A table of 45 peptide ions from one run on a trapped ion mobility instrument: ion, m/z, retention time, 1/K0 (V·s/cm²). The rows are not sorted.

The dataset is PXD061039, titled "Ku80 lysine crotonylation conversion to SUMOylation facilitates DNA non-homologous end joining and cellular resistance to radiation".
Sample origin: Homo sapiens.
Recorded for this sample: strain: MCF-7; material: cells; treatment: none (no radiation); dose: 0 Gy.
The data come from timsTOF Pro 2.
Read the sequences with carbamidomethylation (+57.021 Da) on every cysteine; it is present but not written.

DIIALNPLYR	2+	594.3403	59.4	0.932
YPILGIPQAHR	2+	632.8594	31.2	0.982
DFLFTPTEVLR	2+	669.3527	74.2	0.982
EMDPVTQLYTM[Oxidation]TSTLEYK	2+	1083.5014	64.8	1.232
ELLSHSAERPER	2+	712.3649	5.9	0.986
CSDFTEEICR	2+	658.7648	22.3	0.946
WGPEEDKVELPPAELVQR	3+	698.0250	51.0	0.887
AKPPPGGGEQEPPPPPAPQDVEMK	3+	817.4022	22.7	0.946
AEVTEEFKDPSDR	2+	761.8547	13.7	1.015
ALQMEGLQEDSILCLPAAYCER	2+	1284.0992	74.8	1.337
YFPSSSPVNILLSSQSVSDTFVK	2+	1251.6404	79.8	1.338
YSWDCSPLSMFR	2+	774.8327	69.6	1.034
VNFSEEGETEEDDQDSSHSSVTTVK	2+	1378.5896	19.5	1.309
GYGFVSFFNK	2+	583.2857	57.8	0.900
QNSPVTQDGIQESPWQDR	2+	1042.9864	32.8	1.162
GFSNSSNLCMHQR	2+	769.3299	8.5	1.068
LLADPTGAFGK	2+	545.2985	35.0	0.851
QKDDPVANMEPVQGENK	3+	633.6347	15.5	0.832
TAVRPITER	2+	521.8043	5.1	0.884
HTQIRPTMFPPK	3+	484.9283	12.8	0.854
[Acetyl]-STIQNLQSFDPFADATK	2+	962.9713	80.7	1.165
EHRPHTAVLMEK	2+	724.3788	3.8	0.995
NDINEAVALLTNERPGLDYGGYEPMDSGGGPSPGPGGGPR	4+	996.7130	73.7	1.004
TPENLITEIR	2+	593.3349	37.1	0.934
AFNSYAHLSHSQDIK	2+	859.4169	12.2	1.183
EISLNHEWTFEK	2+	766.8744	38.4	1.051
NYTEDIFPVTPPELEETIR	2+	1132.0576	76.7	1.251
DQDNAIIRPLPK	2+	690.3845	23.0	1.007
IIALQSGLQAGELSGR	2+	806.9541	45.4	1.074
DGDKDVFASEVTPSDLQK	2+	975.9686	36.6	1.162
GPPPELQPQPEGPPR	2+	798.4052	21.0	1.060
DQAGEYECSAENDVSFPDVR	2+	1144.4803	45.4	1.220
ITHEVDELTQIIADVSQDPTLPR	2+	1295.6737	79.7	1.319
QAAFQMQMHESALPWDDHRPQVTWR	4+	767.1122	48.8	0.900
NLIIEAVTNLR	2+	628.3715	62.1	0.978
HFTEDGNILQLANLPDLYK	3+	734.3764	74.1	1.001
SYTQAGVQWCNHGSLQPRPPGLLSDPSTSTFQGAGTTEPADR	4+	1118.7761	50.3	1.033
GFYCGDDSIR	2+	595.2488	19.5	0.909
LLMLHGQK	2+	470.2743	9.8	0.858
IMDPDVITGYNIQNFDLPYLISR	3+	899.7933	84.6	1.020
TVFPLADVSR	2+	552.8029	41.8	0.883
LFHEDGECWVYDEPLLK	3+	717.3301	58.9	0.894
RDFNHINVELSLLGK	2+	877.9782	46.0	1.129
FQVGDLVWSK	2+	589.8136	54.7	0.924
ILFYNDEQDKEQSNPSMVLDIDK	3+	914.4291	58.4	1.007